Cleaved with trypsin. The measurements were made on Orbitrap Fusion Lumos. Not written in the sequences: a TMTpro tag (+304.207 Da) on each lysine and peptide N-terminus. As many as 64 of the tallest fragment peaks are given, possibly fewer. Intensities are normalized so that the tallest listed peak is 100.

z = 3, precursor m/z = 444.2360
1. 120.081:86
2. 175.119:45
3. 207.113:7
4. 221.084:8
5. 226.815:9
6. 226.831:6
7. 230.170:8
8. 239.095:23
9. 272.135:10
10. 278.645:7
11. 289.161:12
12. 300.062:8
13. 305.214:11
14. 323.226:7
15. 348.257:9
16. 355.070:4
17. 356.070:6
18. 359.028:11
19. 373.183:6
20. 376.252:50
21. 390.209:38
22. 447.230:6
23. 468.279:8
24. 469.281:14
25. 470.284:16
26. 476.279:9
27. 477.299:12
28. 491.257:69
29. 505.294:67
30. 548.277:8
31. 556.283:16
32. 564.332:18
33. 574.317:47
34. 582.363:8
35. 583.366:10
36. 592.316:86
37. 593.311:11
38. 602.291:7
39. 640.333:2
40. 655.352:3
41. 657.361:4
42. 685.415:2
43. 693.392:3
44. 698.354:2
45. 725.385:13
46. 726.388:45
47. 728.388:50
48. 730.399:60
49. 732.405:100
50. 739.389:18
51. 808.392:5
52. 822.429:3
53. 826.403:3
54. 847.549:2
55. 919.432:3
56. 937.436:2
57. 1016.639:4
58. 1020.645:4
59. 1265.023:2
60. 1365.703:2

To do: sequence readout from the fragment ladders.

In neutral form, the 3+ precursor at m/z 444.2360 has a mass of 1329.686 Da.

Series: y; read from: C-terminus; start: water plus a proton (19.018):
y1 175.119: +156.101 = R
y2 289.161: +114.042 = N
y3 390.209: +101.048 = T
y4 491.257: +101.048 = T
y ion 826.403: +335.146 = an open gap
From the final y ion to the full peptide (MH+): 504.29 = a mass that would fit A + E, after taking off the terminal +304.21

We read the b series from the N-terminus, starting from a proton (1.007):
b1 376.252: +375.245 = A with the terminal +304.21
b2 505.294: +129.042 = E
b4 739.389: +234.095 = a mass that would fit A + Y, or F + S, or H + P

Given the precursor mass, the b ion at 739.389 and the y ion at 491.257 break bonds that are 101.05 apart: T

From these steps alone: AE(234.095 Da)TTTNR.

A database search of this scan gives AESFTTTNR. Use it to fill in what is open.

234.095 = SF (calculated 234.100)
The peptide's calculated mass is 1329.685 Da.

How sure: 0.99
Fragment matches: 120.081 -> imm(F), 175.119 -> y1+, 272.135 -> y2-NH3+, 289.161 -> y2+, 305.214 -> tag ion, 348.257 -> a1+, 373.183 -> y3-NH3+, 376.252 -> b1+, 390.209 -> y3+, 477.299 -> a2+, 491.257 -> y4+, 505.294 -> b2+, 564.332 -> a3+, 574.317 -> b3-H2O+, 739.389 -> b4+, 808.392 -> y7-H2O+, 822.429 -> b5-H2O+, 826.403 -> y7+, 937.436 -> y8-H2O+